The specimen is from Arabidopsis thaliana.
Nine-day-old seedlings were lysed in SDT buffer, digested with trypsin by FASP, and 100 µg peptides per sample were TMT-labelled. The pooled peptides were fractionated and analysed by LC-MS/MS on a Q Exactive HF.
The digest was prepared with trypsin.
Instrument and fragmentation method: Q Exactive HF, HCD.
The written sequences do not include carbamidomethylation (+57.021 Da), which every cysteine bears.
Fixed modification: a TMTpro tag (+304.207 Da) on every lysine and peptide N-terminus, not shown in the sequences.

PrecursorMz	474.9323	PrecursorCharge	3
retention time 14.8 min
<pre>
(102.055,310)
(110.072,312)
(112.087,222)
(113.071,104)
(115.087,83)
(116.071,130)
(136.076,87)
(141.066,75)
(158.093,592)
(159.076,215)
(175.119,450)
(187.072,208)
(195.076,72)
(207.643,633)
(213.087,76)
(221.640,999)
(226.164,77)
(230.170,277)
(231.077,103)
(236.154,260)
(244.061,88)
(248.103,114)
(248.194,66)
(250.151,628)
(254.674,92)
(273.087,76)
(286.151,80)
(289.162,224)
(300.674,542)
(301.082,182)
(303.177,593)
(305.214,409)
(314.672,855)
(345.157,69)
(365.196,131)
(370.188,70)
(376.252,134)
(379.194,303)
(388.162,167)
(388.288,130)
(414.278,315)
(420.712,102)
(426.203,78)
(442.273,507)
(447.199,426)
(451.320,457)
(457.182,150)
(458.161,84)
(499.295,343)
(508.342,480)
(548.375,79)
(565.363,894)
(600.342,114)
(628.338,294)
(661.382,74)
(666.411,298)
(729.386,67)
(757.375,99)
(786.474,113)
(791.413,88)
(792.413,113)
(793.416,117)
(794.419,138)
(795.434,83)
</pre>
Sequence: HGEETGGK
Confidence: almost certain
Close rivals: none found
Molecular formula: C48[13C]14H101N13[15N]4O20 | Precursor error: -0.6 ppm | Share of listed intensity explained: 54% | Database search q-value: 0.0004 | Neutral mass: 1421.775 Da | Residues whose order the peaks leave open: none
Annotated peaks: 451.320 (y1); 226.164 (y1++); 508.342 (y2); 254.674 (y2++); 565.363 (y3); 666.411 (y4); 442.273 (b1); 221.640 (b1++); 499.295 (b2); 250.151 (b2++); 628.338 (b3); 314.672 (b3++); 757.375 (b4); 379.194 (b4++); 370.188 (b4-H2O++); 420.712 (b5-H2O++); 414.278 (a1); 600.342 (a3); 729.386 (a4); 141.066 (int TG-H2O); 159.076 (int TG); 187.072 (int GE); 102.055 (imm(E)); 110.072 (imm(H)); 305.214 (whole tag)